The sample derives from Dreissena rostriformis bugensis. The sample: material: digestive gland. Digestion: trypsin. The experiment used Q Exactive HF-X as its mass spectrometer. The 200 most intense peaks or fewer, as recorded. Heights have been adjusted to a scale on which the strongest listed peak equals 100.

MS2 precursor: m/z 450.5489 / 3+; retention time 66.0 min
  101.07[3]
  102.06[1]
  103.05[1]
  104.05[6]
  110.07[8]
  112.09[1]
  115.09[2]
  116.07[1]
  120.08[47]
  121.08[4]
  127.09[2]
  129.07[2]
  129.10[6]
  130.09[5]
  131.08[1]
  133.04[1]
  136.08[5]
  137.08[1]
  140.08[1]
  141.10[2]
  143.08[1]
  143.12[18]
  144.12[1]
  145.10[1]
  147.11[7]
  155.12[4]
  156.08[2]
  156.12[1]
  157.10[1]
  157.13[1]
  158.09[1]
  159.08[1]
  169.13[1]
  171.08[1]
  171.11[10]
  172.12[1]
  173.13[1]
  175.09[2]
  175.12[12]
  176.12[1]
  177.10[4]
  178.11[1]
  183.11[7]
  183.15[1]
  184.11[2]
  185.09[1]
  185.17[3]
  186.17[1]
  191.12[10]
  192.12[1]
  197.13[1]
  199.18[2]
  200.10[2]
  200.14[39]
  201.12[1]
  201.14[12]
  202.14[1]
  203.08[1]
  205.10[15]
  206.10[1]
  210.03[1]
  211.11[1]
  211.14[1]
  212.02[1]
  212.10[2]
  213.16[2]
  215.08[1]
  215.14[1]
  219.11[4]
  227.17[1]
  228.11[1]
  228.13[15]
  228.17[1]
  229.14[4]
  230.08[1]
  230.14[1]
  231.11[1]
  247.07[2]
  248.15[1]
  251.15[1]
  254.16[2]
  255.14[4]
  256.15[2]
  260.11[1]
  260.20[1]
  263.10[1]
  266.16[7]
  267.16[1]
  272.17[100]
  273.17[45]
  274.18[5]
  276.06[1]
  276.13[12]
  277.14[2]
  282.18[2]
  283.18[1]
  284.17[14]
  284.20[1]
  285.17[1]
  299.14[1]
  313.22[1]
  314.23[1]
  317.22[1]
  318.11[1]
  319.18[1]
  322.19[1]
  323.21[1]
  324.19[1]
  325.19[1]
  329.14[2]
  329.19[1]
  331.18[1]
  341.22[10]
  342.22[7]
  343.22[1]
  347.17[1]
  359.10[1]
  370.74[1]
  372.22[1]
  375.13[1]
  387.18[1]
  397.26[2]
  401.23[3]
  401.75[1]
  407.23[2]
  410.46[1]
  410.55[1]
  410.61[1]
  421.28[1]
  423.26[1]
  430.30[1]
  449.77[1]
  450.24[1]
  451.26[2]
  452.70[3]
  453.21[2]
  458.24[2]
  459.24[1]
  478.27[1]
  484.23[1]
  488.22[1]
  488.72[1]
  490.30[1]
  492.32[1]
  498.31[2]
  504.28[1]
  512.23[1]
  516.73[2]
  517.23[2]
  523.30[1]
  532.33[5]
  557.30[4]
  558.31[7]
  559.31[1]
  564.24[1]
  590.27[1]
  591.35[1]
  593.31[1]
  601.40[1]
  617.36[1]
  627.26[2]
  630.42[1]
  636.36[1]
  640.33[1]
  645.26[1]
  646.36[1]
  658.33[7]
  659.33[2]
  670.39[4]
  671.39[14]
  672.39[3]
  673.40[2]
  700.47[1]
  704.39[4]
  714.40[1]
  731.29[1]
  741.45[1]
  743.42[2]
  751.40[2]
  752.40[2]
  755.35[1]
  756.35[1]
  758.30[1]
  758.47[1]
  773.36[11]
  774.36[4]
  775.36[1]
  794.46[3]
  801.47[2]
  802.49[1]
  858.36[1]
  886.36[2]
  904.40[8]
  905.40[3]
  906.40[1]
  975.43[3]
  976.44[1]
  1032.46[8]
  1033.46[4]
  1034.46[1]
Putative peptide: VAFGAMDC(cam)TIHK
Confidence in the match: near certain
Next best: none
Precursor mass error: -1.4 ppm | Matched intensity: 31% | Bonds covered: 10 of 11 | Observed mass: 1348.625 Da
Ions assigned: 147.11 is y1, 284.17 is y2, 397.26 is y3, 498.31 is y4, 658.33 is y5, 773.36 is y6, 387.18 is y6^2+, 904.40 is y7, 452.70 is y7^2+, 975.43 is y8, 488.22 is y8^2+, 1032.46 is y9, 516.73 is y9^2+, 590.27 is y10^2+, 171.11 is b2, 129.10 is y1-H2O, 130.09 is y1-NH3, 266.16 is y2-H2O, 640.33 is y5-H2O, 755.35 is y6-H2O, 143.12 is a2, 260.11 is GAM internal, 276.13 is AFG internal, 318.11 is AMD internal, 347.17 is AFGA internal, 375.13 is GAMD internal, 512.23 is C(cam)TIH internal, 104.05 is immonium M, 110.07 is immonium H, 120.08 is immonium F, 133.04 is immonium C(cam), 121.08 is immonium F 13C, 144.12 is a2 13C, 172.12 is b2 13C, 267.16 is y2-H2O 13C, 277.14 is AFG internal 13C, 285.17 is y2 13C, 453.21 is y7^2+ 13C, 488.72 is y8^2+ 13C, 517.23 is y9^2+ 13C, 659.33 is y5 13C, 774.36 is y6 13C, 775.36 is y6 13C2, 905.40 is y7 13C, 976.44 is y8 13C, 1033.46 is y9 13C, 1034.46 is y9 13C2